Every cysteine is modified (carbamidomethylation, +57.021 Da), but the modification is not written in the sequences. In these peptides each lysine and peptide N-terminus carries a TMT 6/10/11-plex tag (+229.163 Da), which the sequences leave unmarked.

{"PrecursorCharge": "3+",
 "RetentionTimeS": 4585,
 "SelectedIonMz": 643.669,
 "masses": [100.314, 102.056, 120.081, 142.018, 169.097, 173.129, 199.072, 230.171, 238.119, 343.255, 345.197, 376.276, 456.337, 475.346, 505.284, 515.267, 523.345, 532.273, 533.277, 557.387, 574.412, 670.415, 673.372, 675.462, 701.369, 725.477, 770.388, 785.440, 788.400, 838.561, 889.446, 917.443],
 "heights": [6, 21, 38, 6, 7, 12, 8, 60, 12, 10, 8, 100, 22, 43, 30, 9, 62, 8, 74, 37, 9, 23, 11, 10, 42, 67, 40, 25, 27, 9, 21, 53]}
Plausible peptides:
* DSTPASEVQDFFK: confident, 99%
Chemical formula: C81[13C]8H135N17[15N]2O28
Calculated mass: 1927.9933 Da
Matched intensity: 71%
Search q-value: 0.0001
Species: Danio rerio
Observed mass: 1927.985 Da
Residues whose order the peaks leave open: S2-T3, P4-A5, V8-Q9
Annotated peaks:
376.276  y(1) +K
523.345  y(2) +F
670.415  y(3) +F
785.440  y(4) +D
345.197  b(1) +D
533.277  b(3) +ST
701.369  b(5) +PA
788.400  b(6) +S
917.443  b(7) +E
515.267  b(3)-H2O
770.388  b(6)-H2O
505.284  a(3)
673.372  a(5)
889.446  a(7)
169.097  int PA
102.056  E immonium
120.081  F immonium
230.171  intact tag

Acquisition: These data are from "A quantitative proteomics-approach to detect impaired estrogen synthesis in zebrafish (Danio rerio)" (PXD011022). The sample material stems from Danio rerio. The peptides come from proteins digested with trypsin. The instrument was Q Exactive.